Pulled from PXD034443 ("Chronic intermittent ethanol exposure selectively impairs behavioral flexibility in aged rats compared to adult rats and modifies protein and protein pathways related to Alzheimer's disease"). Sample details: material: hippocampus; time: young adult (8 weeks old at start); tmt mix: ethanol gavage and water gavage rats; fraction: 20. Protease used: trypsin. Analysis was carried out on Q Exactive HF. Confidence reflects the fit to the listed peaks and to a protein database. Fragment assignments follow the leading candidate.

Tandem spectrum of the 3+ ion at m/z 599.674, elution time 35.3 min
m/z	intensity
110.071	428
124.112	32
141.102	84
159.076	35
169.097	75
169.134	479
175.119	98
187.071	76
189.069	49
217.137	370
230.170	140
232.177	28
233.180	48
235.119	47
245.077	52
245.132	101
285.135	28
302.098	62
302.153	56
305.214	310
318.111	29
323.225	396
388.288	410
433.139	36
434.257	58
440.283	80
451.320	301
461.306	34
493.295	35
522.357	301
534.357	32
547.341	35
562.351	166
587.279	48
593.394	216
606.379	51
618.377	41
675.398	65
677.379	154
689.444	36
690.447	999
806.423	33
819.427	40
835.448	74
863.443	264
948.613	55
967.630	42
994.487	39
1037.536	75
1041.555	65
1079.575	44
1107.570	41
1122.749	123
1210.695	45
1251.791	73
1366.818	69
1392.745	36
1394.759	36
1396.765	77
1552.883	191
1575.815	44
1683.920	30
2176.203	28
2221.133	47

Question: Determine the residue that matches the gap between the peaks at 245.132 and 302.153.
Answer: The separation is 57.021, consistent with glycine (G) at residue mass 57.021.

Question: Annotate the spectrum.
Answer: y1 = 451.320 | y2 = 522.357 | y3 = 593.394 | y4 = 690.447 | y5 = 1122.749 | y6 = 1251.791 | y7 = 1366.818 | y9 = 1552.883 | y10 = 1683.920 | b2 = 245.132 | b3 = 302.153 | b7 = 1107.570 | y7-NH3 2+ = 675.398 | a2 = 217.137 | a7 = 1079.575 | int GED = 302.098 | int MGE = 318.111 | int MGED = 433.139 | int DEK[TMTpro] = 677.379 | int EDEK[TMTpro] = 806.423 | intact tag = 305.214

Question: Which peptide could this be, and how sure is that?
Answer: LMGEDEK[TMTpro]PAAK[TMTpro]
ID confidence: 0.99